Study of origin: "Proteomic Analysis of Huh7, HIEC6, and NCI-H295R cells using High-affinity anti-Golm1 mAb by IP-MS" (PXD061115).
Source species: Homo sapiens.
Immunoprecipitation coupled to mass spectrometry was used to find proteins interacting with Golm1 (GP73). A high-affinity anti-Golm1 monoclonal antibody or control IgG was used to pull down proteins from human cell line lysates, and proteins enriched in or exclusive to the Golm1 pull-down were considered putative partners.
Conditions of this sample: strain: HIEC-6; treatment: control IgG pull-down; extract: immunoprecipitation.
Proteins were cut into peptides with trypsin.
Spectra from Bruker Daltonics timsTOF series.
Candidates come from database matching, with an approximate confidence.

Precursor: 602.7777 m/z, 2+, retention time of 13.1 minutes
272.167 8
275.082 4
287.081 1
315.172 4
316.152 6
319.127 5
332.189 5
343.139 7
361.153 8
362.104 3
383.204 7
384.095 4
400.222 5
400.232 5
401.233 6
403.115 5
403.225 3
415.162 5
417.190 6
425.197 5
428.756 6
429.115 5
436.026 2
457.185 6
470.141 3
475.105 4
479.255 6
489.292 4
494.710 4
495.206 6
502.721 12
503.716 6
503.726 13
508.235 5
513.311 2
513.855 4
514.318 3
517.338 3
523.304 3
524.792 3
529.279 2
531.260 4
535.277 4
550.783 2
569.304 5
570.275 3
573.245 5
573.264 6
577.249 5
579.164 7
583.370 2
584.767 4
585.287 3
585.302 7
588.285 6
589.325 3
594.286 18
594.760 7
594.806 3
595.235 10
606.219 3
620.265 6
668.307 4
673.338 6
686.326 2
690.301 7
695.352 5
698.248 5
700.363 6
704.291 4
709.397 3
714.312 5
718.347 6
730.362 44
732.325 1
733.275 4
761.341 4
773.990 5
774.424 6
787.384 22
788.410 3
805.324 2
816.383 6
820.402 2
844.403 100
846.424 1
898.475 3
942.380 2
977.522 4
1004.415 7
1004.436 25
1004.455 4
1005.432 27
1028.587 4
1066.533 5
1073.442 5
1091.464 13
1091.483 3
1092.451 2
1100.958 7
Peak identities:
y2 +PR 272.167
y3 +Q 400.232
y4 +L 513.311
y5 +C[Carbamidomethyl] 673.338
y6 +G 730.362
y7 +G 787.384
y8 +G 844.403
y9 +C[Carbamidomethyl] 1004.436
y9 2+ 502.721
y10 +S 1091.464
b3 +LSC[Carbamidomethyl] 361.153
b8 805.324
y3-NH3 383.204
y10-H2O 1073.442
b3-H2O 343.139
b5-H2O 457.185
y9 M+1 1005.432
Peptide matches:
1) LSC[Carbamidomethyl]GGGC[Carbamidomethyl]LQPR [99%]
PTMs: carbamidomethylation on C3 and carbamidomethylation on C7; Theoretical neutral mass: 1203.5489 Da; Precursor error: -6.6 ppm; Explained intensity: 44%